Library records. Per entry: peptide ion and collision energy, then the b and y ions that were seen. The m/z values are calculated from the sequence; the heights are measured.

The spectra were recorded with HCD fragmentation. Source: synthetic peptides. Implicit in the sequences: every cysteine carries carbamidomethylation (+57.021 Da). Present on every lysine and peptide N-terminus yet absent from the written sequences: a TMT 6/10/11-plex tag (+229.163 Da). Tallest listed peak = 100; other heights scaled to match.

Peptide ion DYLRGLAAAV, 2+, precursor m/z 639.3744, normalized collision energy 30
118.09  6 "y1"
189.12  20 "y2"
260.16  4 "y3"
345.20  38 "b1"
417.74  4 "b5++"
474.28  9 "b6++"
508.26  5 "b2"
509.80  23 "b7++"
545.32  52 "b8++"
580.83  100 "b9++"
621.34  6 "b3"
657.40  4 "y7"
777.45  3 "b4"
933.55  24 "y9"
1018.59  3 "b7"
1089.63  6 "b8"

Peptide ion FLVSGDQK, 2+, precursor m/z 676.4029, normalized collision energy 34
376.28  20 "y1"
377.24  71 "b1"
490.32  70 "b2"
504.33  100 "y2"
589.39  46 "b3"
619.36  6 "y3"
733.44  5 "b5"
763.41  51 "y5"
848.47  55 "b6"
862.48  35 "y6"
975.57  28 "y7"

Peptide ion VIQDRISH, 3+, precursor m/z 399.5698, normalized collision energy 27
156.08  56 "y1"
243.11  8 "y2"
256.65  16 "y4++"
329.24  17 "b1"
356.19  3 "y3"
421.26  35 "b5++"
434.74  7 "y7++"
442.32  15 "b2"
477.80  10 "b6++"
521.32  100 "b7++"
570.38  3 "b3"
627.32  7 "y5"
685.41  10 "b4"
755.38  6 "y6"
868.46  4 "y7"

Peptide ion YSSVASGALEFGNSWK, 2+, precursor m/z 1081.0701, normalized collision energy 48
376.28  54 "y1"
393.23  75 "b1"
480.27  80 "b2"
562.36  20 "y2"
567.30  100 "b3"
649.39  12 "y3"
666.37  51 "b4"
737.40  28 "b5"
820.45  7 "y5"
824.44  16 "b6"
881.46  26 "b7"
952.49  17 "b8"

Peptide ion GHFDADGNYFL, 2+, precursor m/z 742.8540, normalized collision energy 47
132.10  2 "y1"
279.17  5 "y2"
287.19  28 "b1"
379.20  12 "b5++"
424.25  100 "b2"
436.71  19 "b6++"
465.22  7 "b7++"
571.32  11 "b3"
686.35  33 "b4"
757.38  4 "b5"
872.41  9 "b6"
929.43  5 "b7"
1043.47  4 "b8"

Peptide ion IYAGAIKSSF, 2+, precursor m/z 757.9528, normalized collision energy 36
166.09  1 "y1"
343.25  100 "b1"
506.32  51 "b2"
577.35  28 "b3"
588.38  21 "b7++"
631.90  13 "b8++"
634.38  24 "b4"
675.41  9 "b9++"
697.41  36 "y4"
705.41  42 "b5"
810.49  14 "y5"
818.50  22 "b6"
881.53  7 "y6"
938.55  24 "y7"
1009.59  21 "y8"
1172.65  39 "y9"

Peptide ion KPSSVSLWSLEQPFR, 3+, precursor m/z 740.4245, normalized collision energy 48
175.12  100 "y1"
294.22  28 "b1++"
322.19  9 "y2"
386.26  29 "b3++"
419.24  57 "y3"
429.78  97 "b4++"
479.31  48 "b5++"
522.83  82 "b6++"
547.30  35 "y4"
579.37  23 "b7++"
587.43  89 "b1"
672.41  6 "b8++"
676.34  17 "y5"
771.51  9 "b3"
789.43  15 "y6"
858.54  11 "b4"
876.46  30 "y7"
957.61  10 "b5"
1044.65  11 "b6"
1062.54  12 "y8"
1262.65  4 "y10"

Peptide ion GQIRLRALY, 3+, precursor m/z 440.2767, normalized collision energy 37
182.08  66 "y1"
287.19  26 "b1"
295.17  6 "y2"
342.72  31 "b4++"
399.26  9 "b5++"
415.25  100 "b2"
477.31  9 "b6++"
512.83  6 "b7++"
516.82  3 "y8++"
522.30  17 "y4"
528.33  23 "b3"
569.37  3 "b8++"
635.39  57 "y5"
797.52  9 "b5"

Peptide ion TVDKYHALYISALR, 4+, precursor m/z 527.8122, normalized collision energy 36
175.12  13 "y1"
288.20  1 "y2"
331.22  2 "b1"
359.24  3 "y3"
401.57  33 "b6+++"
425.25  27 "b7+++"
430.29  1 "b2"
446.27  26 "y4"
451.79  24 "b4++"
462.94  7 "b8+++"
517.30  2 "b9+++"
522.30  3 "y9++"
533.32  100 "b5++"
545.31  8 "b3"
559.36  23 "y5"
601.85  22 "b6++"
637.37  14 "b7++"
693.91  6 "b8++"
722.42  37 "y6"
775.44  3 "b9++"
835.50  20 "y7"
906.54  10 "y8"

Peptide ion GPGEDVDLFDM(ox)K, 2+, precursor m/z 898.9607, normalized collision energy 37
287.19  37 "b1"
376.28  30 "y1"
384.24  2 "b2"
441.27  6 "b3"
523.31  20 "y2"
570.31  20 "b4"
638.34  4 "y3"
685.34  77 "b5"
784.40  16 "b6"
785.41  7 "y4"
898.49  17 "y5"
899.43  100 "b7"
1012.51  23 "b8"
1013.52  7 "y6"
1112.59  4 "y7"
1159.58  14 "b9"
1274.61  62 "b10"
1421.65  2 "b11"
1510.73  2 "y11"

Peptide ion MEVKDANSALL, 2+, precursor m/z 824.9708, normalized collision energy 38
132.10  1 "y1"
245.19  4 "y2"
361.21  14 "b1"
490.25  25 "b2"
530.81  8 "y8++"
531.31  98 "b5++"
566.83  17 "b6++"
589.32  12 "b3"
623.85  64 "b7++"
667.36  100 "b8++"
702.88  88 "b9++"
759.42  35 "b10++"
1060.62  5 "y8"
1061.61  7 "b5"
1132.64  3 "b6"
1246.69  5 "b7"
1288.73  4 "y10"
1333.72  2 "b8"
1404.76  2 "b9"

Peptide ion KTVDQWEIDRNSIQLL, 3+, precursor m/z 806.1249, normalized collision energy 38
132.10  9 "y1"
245.19  10 "y2"
294.22  6 "b1++"
344.74  9 "b2++"
394.28  9 "b3++"
451.79  100 "b4++"
515.82  22 "b5++"
587.43  9 "b1"
608.86  11 "b6++"
673.38  28 "b7++"
729.92  5 "b8++"
787.43  9 "b9++"
843.50  12 "y7"
865.49  2 "b10++"
902.57  16 "b4"
922.51  3 "b11++"
958.53  6 "y8"
966.02  9 "b12++"
1022.57  8 "b13++"
1030.63  3 "b5"
1071.62  7 "y9"
1086.59  10 "b14++"
1200.66  6 "y10"
1386.74  3 "y11"
1514.80  3 "y12"